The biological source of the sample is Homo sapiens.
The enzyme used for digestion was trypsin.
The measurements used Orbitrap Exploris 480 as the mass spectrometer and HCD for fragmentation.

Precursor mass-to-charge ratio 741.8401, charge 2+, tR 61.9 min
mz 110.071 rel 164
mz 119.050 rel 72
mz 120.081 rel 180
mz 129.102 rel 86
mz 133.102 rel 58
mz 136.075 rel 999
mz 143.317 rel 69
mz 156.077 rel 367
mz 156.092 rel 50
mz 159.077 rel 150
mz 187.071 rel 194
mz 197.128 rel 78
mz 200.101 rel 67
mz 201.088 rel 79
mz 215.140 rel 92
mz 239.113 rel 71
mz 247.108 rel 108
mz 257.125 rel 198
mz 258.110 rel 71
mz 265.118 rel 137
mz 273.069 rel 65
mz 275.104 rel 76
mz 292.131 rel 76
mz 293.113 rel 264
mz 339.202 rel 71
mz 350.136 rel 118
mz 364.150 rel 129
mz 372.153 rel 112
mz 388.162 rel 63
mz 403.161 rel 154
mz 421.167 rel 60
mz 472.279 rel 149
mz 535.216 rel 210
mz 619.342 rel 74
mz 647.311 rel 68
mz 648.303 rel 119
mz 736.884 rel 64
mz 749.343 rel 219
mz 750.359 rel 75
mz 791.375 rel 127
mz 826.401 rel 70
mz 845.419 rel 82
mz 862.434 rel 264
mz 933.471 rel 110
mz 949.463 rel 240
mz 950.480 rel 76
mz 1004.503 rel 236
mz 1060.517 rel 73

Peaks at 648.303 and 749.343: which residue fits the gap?
A difference of 101.040 is observed; it matches threonine (T), residue mass 101.048.

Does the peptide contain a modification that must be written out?
Negative.

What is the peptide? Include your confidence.
GEYEAALTIYDTH
How sure: 99%

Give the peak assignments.
110.071 -> imm H; 136.075 -> imm Y; 156.077 -> y1; 159.077 -> a2; 187.071 -> b2; 197.128 -> internal LT-H2O; 201.088 -> internal EA; 215.140 -> internal LT; 239.113 -> y2-H2O; 257.125 -> y2; 265.118 -> internal EY-CO; 275.104 -> internal EY-H2O; 293.113 -> internal EY; 350.136 -> b3; 364.150 -> internal YEA; 372.153 -> y3; 535.216 -> y4; 648.303 -> y5; 749.343 -> y6; 862.434 -> y7; 933.471 -> y8; 1004.503 -> y9